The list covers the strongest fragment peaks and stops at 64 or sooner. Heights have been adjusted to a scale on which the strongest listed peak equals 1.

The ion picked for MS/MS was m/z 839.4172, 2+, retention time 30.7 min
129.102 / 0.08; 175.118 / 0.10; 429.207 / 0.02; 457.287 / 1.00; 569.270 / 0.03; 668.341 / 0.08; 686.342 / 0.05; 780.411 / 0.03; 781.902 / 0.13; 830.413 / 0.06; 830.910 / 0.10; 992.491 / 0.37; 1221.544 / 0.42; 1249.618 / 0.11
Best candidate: DGKGAGTVPDAHDPGKR
ID confidence: 90%
Close rivals: -
Modifications: none
Elemental formula: C69H112N24O25
Mass error: -1.9 ppm
Protein match: Catalase-peroxidase (katG, Q88GQ0)
Position in protein: 372-388
Assigned peaks: 175.118 y1; 429.207 b5; 457.287 y4; 569.270 b7-18; 668.341 b8-18; 686.342 b8; 780.411 y7; 781.902 y16^2; 830.413 p-18^2; 830.910 p-17^2; 992.491 y9; 1221.544 b13; 1249.618 y12

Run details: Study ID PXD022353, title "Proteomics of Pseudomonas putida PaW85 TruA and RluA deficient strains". Organism: Pseudomonas putida KT2440. Conditions of this sample: strain: PaW85 (KT2440 isogenic); material: whole cells; genotype: wild type; medium: M9 glucose + casamino acids; time: mid-log phase. Peptides were generated by digestion with trypsin. Spectra were acquired on LTQ Orbitrap XL.